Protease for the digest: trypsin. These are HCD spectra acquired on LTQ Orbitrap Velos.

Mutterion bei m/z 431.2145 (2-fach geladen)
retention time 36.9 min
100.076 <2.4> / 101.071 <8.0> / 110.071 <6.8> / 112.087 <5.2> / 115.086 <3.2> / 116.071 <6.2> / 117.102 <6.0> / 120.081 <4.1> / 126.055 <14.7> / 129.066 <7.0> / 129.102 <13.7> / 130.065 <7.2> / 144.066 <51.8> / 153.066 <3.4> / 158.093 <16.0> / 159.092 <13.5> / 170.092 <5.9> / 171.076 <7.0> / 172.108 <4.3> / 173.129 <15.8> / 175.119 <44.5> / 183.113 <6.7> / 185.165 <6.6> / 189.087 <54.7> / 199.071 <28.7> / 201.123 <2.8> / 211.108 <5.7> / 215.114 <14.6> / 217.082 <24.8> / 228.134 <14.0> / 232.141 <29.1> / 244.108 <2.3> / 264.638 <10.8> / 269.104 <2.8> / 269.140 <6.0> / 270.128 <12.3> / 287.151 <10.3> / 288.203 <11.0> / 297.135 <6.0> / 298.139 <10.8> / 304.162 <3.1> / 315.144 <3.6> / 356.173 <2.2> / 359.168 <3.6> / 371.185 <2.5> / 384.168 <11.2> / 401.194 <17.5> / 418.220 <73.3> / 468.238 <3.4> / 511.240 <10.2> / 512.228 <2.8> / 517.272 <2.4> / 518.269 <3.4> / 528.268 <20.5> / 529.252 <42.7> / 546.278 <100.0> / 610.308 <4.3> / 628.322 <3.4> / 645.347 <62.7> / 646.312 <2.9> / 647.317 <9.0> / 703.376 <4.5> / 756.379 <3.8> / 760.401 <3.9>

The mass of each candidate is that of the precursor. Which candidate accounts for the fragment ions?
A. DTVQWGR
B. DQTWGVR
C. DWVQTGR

Final answer: A, DTVQWGR.

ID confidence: 0.99
Assigned peaks: Imm-Q = 101.071 | Imm-R-NH3 = 112.087 | y(1)-NH3 = 158.093 | Imm-W = 159.092 | TV-CO internal = 173.129 | y(1) = 175.119 | TV-H2O internal = 183.113 | a(2) = 189.087 | b(2)-H2O = 199.071 | TV internal = 201.123 | y(2)-NH3 = 215.114 | b(2) = 217.082 | VQ internal = 228.134 | y(2) = 232.141 | WG internal = 244.108 | QW-CO internal = 287.151 | b(3)-H2O = 298.139 | QW internal = 315.144 | y(3)-NH3 = 401.194 | y(3) = 418.220 | y(4)-H2O = 528.268 | y(4)-NH3 = 529.252 | y(4) = 546.278 | y(5)-NH3 = 628.322 | y(5) = 645.347